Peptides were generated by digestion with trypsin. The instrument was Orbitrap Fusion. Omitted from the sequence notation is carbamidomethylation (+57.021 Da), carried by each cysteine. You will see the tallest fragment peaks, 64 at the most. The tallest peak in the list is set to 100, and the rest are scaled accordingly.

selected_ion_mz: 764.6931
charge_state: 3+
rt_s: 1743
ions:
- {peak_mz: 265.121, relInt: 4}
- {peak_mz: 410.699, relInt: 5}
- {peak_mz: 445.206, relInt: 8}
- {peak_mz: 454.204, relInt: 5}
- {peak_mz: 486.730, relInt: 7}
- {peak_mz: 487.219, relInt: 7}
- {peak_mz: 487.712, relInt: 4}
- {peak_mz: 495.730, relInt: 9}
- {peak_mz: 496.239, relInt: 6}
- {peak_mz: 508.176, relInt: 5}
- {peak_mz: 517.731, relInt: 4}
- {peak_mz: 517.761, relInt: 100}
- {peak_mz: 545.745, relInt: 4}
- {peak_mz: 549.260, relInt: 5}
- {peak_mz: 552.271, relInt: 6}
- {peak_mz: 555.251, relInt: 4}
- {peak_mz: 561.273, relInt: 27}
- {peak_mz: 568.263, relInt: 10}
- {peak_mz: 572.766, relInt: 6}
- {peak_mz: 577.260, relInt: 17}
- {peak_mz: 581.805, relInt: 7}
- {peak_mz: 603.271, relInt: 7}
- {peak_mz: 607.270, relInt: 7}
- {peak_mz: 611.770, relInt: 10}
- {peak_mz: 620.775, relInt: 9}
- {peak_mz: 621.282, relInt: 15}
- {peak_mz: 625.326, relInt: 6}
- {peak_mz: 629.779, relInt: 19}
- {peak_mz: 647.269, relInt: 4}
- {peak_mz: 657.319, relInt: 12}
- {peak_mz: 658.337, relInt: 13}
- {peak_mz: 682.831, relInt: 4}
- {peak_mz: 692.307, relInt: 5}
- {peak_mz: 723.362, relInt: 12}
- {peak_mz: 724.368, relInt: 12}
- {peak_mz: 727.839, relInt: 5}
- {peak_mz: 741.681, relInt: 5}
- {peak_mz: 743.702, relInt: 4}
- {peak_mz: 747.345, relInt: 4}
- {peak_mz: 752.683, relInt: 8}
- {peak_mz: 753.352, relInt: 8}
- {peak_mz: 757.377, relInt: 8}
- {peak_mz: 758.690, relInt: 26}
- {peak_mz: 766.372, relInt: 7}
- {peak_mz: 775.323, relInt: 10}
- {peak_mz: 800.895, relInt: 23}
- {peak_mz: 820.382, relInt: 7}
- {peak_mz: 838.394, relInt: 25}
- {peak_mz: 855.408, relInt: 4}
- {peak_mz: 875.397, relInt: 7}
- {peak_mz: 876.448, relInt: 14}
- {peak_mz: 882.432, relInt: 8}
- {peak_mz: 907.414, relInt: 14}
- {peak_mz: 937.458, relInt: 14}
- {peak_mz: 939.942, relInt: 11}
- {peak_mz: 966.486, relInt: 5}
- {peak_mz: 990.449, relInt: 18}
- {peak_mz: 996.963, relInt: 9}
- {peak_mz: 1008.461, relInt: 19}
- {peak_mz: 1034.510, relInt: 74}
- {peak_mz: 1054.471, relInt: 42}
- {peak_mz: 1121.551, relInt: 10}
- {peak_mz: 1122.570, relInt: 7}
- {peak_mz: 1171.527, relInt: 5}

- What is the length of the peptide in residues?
  Length: 20 residues.

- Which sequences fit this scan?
  KAIDDNYSTYSPVDGYQDLK
Estimated probability: 99%
Competing matches: none found

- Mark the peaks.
    410.70 b7²⁺
  445.21 b8-H2O²⁺
  454.20 b8²⁺
  495.73 b9-H2O²⁺
  517.76 y9²⁺
  552.27 y10-H2O²⁺
  561.27 y10²⁺
  577.26 b10-H2O²⁺
  620.78 b11-H2O²⁺
  629.78 b11²⁺
  657.32 b6
  723.36 y6
  727.84 b13²⁺
  758.69 p-H2O³⁺
  820.38 b7
  838.39 y7
  875.40 y15²⁺
  907.41 b8
  937.46 y8
  990.45 b9-H2O
  1008.46 b9
  1034.51 y9
  1121.55 y10
  1171.53 b10

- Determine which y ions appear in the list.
  y6, y7, y8, y9, y10 and y15.

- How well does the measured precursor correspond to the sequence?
  The m/z calculates to 764.6937, so the error is -0.8 ppm.

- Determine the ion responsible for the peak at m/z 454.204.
  Ion b8²⁺ is the peak at m/z 454.204: the first 8 residues (KAIDDNYS), charge 2+.

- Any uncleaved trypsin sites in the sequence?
  Total missed: 1 (after K1).